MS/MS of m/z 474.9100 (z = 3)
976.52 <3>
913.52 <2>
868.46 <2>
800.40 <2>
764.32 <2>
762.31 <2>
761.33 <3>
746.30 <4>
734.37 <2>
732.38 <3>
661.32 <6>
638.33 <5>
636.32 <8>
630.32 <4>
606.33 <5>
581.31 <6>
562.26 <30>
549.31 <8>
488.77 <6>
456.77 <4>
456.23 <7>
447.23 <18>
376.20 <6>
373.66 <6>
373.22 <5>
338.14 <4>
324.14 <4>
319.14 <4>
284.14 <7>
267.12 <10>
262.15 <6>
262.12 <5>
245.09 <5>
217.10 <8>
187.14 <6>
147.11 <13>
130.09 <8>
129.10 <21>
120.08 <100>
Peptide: FNGQTTRPINM[Oxidation]K
Estimated confidence: 0.90
Modified residues: oxidation on M11
Chemical formula: C60H99N19O19S
Precursor mass error: -0.3 ppm
Protein: PRE-binding protein (PF3D7_1011800, Q8IJS7)
Protein positions: 306-317
Order not shown by the fragments: T5-M11
Explained peaks: 120.08 imm. F; 129.10 y1-H2O; 130.09 y1-NH3; 147.11 y1; 245.09 b2-NH3; 262.12 b2; 319.14 b3; 456.77 y8-CH4SO++; 488.77 y8++; 549.31 y10-CH4SO++; 581.31 y10++; 606.33 y11-CH4SO++; 638.33 y11++; 976.52 y8

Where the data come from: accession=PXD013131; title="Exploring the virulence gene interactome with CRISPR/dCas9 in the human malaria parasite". The sample under study is from Plasmodium falciparum 3D7. Conditions of this sample: strain: 3D7. Cleavage enzyme: trypsin. Data were collected with HCD fragmentation on Q Exactive HF-X.